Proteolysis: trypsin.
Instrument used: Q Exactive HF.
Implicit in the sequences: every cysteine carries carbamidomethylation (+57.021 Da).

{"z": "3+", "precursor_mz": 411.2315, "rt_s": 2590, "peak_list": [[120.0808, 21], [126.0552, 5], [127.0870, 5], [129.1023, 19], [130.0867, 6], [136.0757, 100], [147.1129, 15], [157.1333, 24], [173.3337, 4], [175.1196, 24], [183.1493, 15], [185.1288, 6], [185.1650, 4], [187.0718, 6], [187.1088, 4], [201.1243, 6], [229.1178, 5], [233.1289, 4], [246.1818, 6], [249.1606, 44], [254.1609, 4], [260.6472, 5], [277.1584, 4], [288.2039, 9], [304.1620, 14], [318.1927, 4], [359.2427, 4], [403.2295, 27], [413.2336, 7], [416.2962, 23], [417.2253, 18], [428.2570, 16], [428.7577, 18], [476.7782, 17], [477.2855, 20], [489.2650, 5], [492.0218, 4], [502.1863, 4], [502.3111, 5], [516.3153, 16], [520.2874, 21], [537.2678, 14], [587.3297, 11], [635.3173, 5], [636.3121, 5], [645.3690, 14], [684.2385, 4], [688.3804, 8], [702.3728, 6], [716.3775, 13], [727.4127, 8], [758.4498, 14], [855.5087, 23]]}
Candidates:
- RPYLGEIVER (about even)
- RPYLGELVER (about even)
Observed mass: 1230.673 Da
Peak annotations (best match):
- imm Y, 136.0757
- y1, 175.1196
- b2, 254.1609
- y2, 304.1620
- y3, 403.2295
- b3, 417.2253
- y4, 516.3153
- b9-H2O^2+, 520.2874
- b5, 587.3297
- a6, 688.3804
- y6, 702.3728
- b6, 716.3775